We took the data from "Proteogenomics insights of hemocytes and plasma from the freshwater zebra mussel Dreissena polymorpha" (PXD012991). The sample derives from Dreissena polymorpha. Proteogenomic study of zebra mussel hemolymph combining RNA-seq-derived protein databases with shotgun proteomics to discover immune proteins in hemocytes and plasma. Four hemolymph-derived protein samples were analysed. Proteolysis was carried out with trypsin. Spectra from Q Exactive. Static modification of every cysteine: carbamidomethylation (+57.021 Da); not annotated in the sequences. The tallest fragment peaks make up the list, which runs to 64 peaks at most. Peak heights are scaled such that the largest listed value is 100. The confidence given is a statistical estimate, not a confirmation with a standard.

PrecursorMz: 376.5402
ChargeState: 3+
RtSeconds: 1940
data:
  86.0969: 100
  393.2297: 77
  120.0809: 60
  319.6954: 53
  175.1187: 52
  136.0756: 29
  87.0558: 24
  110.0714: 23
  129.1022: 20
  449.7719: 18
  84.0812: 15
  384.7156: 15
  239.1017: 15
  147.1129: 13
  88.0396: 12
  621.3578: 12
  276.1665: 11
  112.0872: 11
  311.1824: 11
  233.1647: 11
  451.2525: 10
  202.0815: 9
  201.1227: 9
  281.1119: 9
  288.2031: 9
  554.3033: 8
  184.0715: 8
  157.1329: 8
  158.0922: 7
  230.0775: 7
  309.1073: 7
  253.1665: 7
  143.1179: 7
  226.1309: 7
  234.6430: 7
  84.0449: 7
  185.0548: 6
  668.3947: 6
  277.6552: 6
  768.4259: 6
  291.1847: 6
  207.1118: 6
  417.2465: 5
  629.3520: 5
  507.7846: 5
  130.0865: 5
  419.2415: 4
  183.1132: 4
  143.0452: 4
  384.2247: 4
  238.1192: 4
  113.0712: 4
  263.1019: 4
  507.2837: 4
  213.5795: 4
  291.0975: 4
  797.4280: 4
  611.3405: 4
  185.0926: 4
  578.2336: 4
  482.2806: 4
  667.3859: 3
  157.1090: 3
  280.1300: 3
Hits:
1. NDLFGLHRR | 0.99
Chemical formula: C49H78N18O13; Precursor mass error: -0.7 ppm; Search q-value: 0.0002; From protein: UDP-N-acetylglucosamine diphosphorylase (DPMN_012763, A0A9D4N328); Residues: 452-460; Order not shown by the fragments: H7-R8
Assigned peaks: [(86.0969, "imm. L/I"), (87.0558, "a1"), (88.0396, "imm. D"), (110.0714, "imm. H"), (112.0872, "imm. R-NH3"), (120.0809, "imm. F"), (157.1090, "y1-H2O"), (158.0922, "y1-NH3"), (175.1187, "y1"), (202.0815, "a2"), (226.1309, "y3-NH3^2"), (230.0775, "b2"), (234.6430, "y3^2"), (291.1847, "y4^2"), (311.1824, "y5-NH3^2"), (319.6954, "y5^2"), (384.7156, "y6-NH3^2"), (393.2297, "y6^2"), (449.7719, "y7^2"), (451.2525, "y3-NH3"), (507.2837, "y8^2"), (507.7846, "y8^2 isotope"), (621.3578, "y5-NH3"), (768.4259, "y6-NH3")]